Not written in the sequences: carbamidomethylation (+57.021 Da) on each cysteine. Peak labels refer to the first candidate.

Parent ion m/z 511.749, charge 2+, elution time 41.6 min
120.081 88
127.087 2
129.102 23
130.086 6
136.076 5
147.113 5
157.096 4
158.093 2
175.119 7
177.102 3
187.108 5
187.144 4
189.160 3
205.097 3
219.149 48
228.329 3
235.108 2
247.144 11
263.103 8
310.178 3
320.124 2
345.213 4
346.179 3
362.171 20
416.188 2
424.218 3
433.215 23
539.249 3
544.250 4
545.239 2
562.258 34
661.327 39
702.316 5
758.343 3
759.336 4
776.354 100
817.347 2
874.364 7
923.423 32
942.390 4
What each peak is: 175.119 -> y1 | 346.179 -> y3 | 433.215 -> y4 | 562.258 -> y5 | 661.327 -> y6 | 776.354 -> y7 | 923.423 -> y8 | 247.144 -> b2 | 362.171 -> b3 | 158.093 -> y1-NH3 | 416.188 -> y4-NH3 | 544.250 -> y5-H2O | 758.343 -> y7-H2O | 219.149 -> a2 | 235.108 -> int FD-CO | 263.103 -> int FD | 120.081 -> immonium F
Assignment: VFDVESGNR [near certain, 99%]
Modifications: none
Formula: C43H67N13O16
Bond coverage: 7 of 8
Protein match: Oxidative stress defense protein (NCTC10529_00312, A0AAX2J1D6)
Position in protein: 80-88
Order not fixed by the main ion series: G7-N8

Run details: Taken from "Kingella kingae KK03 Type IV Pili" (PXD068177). The sample derives from Kingella kingae PYKK081. Recorded for this sample: strain: KK03; genotype: wild type; material: purified type IV pili; medium: chocolate agar. The digesting enzyme was trypsin. For these measurements the instrument was Orbitrap Exploris 480.